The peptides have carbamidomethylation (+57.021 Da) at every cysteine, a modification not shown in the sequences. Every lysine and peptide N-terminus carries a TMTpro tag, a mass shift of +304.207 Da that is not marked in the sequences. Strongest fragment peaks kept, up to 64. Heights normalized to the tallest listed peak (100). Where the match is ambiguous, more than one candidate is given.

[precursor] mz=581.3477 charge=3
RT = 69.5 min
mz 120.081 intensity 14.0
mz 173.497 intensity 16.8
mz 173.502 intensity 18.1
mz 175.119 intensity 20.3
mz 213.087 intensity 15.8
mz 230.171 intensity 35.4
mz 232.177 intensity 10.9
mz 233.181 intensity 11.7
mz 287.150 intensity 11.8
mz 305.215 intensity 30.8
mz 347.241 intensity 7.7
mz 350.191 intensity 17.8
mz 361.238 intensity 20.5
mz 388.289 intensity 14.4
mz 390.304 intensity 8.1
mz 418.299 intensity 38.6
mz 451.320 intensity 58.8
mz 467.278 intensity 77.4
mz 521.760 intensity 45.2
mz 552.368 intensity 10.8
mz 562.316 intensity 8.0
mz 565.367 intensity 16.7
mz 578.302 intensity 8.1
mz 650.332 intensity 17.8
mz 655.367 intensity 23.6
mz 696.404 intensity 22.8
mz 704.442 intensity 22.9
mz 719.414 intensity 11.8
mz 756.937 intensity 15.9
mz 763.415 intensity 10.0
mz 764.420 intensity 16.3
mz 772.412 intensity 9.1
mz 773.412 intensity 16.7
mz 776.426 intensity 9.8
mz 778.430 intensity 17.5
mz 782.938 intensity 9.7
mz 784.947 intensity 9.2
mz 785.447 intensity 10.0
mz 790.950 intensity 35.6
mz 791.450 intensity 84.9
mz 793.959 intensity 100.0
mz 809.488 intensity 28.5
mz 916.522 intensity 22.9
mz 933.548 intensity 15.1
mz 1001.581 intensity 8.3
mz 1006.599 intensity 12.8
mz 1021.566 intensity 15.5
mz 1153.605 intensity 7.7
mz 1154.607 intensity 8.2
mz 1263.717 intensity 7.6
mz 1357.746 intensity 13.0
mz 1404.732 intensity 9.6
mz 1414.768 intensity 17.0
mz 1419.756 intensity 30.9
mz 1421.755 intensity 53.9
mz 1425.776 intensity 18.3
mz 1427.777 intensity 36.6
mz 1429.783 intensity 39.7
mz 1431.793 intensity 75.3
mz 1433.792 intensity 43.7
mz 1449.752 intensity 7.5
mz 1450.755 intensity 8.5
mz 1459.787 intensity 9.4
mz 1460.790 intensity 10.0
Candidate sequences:
#1 LFRPDLNMK [99%]
Modified residues: only the fixed ones | Mass error: +0.4 ppm | Backbone bonds with an ion: 6 of 8 | Neutral mass: 1741.021 Da
Annotated peaks: 467.278 (b5^2) | 451.320 (y1) | 418.299 (b1) | 305.215 (cleaved tag) | 809.488 (y4) | 916.522 (b5-17) | 704.442 (b3-17) | 696.404 (y3) | 361.238 (b3^2) | 565.367 (b2) | 1021.566 (y6) | 933.548 (b5) | 120.081 (F immonium) | 390.304 (a1)

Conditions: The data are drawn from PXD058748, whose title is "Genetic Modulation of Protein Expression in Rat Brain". The sample was sourced from Rattus norvegicus. Sample conditions: material: whole brain. The sample was digested using trypsin. Acquisition: HCD on Orbitrap Fusion.